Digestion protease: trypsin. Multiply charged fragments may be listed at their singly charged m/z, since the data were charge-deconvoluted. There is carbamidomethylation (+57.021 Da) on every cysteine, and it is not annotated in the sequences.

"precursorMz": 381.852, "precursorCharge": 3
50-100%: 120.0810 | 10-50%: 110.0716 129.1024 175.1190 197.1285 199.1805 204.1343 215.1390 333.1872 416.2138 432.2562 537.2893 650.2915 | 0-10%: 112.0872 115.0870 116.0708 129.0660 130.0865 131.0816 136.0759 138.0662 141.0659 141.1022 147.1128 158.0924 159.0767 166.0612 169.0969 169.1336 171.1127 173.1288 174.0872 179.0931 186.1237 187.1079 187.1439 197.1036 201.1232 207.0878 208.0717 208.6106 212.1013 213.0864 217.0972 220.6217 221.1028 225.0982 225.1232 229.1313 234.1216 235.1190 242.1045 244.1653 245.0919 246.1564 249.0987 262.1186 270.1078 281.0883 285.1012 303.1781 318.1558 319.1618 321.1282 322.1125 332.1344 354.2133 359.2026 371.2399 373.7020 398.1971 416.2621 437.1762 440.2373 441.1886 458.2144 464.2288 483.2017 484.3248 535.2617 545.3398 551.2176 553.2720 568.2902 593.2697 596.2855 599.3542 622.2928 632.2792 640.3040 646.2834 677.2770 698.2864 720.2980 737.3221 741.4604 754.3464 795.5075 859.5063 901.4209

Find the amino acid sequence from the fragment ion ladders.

Precursor (3+) at m/z 381.852: neutral mass 1142.534 Da.

y series read C-terminus first; origin at water plus a proton (19.018):
y1 147.1128: +128.0950 = K
y2 204.1343: +57.0215 = G
y3 319.1618: +115.0275 = D
y4 416.2138: +97.0520 = P
y5 553.2720: +137.0582 = H
y6 640.3040: +87.0320 = S
y7 754.3464: +114.0424 = N
y8 901.4209: +147.0745 = F
From the last y ion up to MH+: 242.12 = perhaps E + L/I, or K + N, or N + Q (order unknown)

Reading, N- to C-terminus: [242.12]FNSHPDGK (unresolved stretches are given as masses).

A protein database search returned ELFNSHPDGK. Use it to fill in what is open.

Gap 242.12 -> EL (242.127)
Its calculated mass is 1142.536 Da, and the precursor gives 1142.534.

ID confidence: almost certain
Peak assignments:
ion	m/z
immonium F	120.0810
immonium H	110.0716
y4	416.2138
y2	204.1343
y1-H2O	129.1024
a2	215.1390
internal-SH	225.0982
y7	754.3464
internal-HP	235.1190
y6	640.3040
y5	553.2720
y1-NH3	130.0865
y1	147.1128
y7-NH3	737.3221
y2-H2O	186.1237
y3	319.1618
internal-FN	262.1186
y2-NH3	187.1079
b2-H2O	225.1232
y8	901.4209
y5-H2O	535.2617
internal-PDG	270.1078
y6-H2O	622.2928
y4^2	208.6106
internal-PD	213.0864
internal-SHPD	437.1762
internal-SH-CO	197.1036
internal-FN-CO	234.1216
internal-SH-H2O	207.0878